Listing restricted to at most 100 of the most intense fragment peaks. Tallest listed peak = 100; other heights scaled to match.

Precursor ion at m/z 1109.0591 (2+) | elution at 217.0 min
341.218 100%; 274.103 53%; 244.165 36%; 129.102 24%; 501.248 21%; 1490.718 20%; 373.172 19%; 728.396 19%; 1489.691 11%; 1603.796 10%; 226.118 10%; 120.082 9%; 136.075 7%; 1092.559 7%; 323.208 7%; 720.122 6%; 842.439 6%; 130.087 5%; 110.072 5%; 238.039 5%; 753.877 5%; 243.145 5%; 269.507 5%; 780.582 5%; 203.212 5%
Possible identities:
  (+57.02)-TDVNKIEEFLEEVLC(+57.02)PPK [35%]
Neutral mass: 2216.104 Da
Ions assigned: 120.082 immonium F, 129.102 y1-H2O, 130.087 y1-NH3, 243.145 NK internal, 244.165 y2, 274.103 b2, 323.208 y3-H2O, 341.218 y3, 373.172 b3, 501.248 y4, 728.396 b6, 842.439 y7, 1603.796 b13

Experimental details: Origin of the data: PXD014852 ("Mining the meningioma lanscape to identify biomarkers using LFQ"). Origin (species): Homo sapiens. For digestion, trypsin was used. Precursors were fragmented using HCD; instrument: Q Exactive.